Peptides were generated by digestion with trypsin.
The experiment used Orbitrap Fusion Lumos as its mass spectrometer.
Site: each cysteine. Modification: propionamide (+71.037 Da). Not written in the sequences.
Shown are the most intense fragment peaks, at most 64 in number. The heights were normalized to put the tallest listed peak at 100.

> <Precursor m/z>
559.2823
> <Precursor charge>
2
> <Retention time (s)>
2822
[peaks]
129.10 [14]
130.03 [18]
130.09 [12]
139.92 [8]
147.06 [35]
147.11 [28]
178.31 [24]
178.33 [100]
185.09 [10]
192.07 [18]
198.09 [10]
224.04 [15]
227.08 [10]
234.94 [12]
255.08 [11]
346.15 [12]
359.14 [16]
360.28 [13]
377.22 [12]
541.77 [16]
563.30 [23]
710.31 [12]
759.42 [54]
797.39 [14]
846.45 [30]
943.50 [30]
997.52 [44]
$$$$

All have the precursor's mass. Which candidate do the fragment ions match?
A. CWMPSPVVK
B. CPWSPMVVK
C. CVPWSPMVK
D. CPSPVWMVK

Answer: D

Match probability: 0.99
Labelled peaks: 147.11 = y1 | 377.22 = y3 | 563.30 = y4 | 759.42 = y6 | 846.45 = y7 | 943.50 = y8 | 359.14 = b3 | 129.10 = y1-H2O | 130.09 = y1-NH3 | 147.06 = a1